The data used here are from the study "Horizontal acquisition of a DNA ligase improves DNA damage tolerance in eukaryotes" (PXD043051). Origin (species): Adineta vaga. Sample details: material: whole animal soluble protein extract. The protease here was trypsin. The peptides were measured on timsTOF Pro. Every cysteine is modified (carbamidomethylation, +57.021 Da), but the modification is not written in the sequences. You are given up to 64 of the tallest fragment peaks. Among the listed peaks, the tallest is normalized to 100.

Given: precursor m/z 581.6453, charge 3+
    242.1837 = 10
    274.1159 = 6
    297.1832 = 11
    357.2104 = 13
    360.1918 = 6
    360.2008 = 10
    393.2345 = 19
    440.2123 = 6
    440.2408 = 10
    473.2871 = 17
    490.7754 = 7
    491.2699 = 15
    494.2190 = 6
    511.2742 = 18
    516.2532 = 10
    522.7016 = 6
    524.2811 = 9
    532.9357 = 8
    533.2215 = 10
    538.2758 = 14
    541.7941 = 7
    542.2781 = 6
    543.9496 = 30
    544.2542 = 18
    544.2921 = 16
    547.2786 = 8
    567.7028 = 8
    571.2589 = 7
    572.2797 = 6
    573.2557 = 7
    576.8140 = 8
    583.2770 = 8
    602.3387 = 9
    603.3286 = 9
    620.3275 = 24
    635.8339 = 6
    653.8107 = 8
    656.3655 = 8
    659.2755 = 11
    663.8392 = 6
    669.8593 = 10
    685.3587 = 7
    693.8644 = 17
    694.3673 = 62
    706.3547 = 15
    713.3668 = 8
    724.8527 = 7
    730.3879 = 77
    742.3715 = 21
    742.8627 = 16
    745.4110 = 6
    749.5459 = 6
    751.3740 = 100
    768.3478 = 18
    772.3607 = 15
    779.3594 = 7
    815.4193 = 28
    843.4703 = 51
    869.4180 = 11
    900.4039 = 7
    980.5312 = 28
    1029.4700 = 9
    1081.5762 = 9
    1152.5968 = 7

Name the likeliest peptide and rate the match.
LKDFSATHLQELANR
Confidence in the match: confident
Lower-ranked matches: none

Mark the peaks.
b2: 242.18
b3: 357.21
y3: 360.20
y4: 473.29
y8++: 490.78
y14+++: 543.95
y10++: 576.81
y11++: 620.33
b11++: 635.83
y12-NH3++: 685.36
y12++: 693.86
y6-NH3: 713.37
y6: 730.39
y13-H2O++: 742.37
y13-NH3++: 742.86
y13++: 751.37
y14++: 815.42
y7: 843.47
y8: 980.53
y9: 1081.58
y10: 1152.60